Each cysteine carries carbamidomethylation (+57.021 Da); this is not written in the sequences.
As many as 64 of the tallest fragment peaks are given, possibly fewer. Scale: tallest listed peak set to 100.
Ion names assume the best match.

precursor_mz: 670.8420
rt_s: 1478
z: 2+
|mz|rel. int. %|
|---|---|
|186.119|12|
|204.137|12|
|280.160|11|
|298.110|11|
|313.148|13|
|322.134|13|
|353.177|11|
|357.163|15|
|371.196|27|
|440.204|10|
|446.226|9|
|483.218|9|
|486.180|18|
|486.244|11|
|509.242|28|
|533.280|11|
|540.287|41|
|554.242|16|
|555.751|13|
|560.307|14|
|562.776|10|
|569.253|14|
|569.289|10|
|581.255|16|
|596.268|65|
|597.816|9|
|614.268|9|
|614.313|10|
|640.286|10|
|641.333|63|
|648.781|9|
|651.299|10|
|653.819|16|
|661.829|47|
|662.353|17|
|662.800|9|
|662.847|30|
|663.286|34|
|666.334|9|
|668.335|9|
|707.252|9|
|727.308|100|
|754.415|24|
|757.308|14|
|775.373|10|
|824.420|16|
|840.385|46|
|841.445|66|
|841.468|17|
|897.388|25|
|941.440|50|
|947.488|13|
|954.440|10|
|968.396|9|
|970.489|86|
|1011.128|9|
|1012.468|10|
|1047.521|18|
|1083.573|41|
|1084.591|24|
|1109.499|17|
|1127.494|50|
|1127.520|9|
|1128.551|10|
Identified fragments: y4 540.29; y5 641.33; y6 754.42; y7 841.45; y8 970.49; y9 1083.57; b3 371.20; y7-NH3 824.42; y9-H2O 2+ 533.28; b3-H2O 353.18; b5-H2O 569.25; b9-NH3 1012.47; precursor-H2O 2+ 661.83
Peptide candidates: {"EQIESLTEVHR": "secure, 99%"}
Modified residues: none
Molecular formula: C56H93N17O21
Precursor error: -2.8 ppm
Cleavages seen: 6 of 10
Source protein: Golgin subfamily A member 4 (GOLGA4, Q13439)
Protein positions: 1027-1037
Protein's organism: Homo sapiens
Precursor neutral mass: 1339.669 Da
Order taken from the database: E1-Q2, E8-R11

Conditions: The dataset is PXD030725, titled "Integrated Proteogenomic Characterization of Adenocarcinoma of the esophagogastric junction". The biological source of the sample is Homo sapiens. The proteins underwent trypsin digestion. Mass spectrometer: autoflex.